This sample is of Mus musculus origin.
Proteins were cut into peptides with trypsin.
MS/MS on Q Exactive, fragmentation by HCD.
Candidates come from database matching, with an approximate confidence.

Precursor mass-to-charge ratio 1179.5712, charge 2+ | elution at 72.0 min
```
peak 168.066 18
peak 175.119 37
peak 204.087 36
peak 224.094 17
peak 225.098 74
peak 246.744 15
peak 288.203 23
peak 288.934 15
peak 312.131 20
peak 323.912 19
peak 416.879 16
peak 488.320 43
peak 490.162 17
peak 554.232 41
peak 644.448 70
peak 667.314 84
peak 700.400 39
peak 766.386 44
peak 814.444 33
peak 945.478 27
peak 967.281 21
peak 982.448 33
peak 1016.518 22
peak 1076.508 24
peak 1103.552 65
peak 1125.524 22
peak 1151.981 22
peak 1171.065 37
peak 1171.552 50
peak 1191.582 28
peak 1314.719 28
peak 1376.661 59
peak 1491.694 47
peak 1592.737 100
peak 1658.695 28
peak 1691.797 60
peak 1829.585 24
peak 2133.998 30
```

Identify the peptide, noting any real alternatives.
SHSNQLVTDC[+57.0215]ISAMNPDTVLR (99%)

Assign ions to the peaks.
175.12: y1
225.10: b2
288.20: y2
312.13: b3
488.32: y4
554.23: b5
667.31: b6
700.40: y6
766.39: b7
814.44: y7
945.48: y8
982.45: b9
1016.52: y9
1103.55: y10
1171.07: p-17^2+
1376.66: y12
1491.69: y13
1592.74: y14
1691.80: y15
2134.00: y19

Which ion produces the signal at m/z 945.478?
m/z 945.478 is assigned as y8, that is, the last 8 residues (MNPDTVLR), charge 1+.

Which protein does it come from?
3'(2'),5'-bisphosphate nucleotidase 1 (Bpnt1, Q9Z0S1), residues 197 to 217.

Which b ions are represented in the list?
b2, b3, b5, b6, b7 and b9.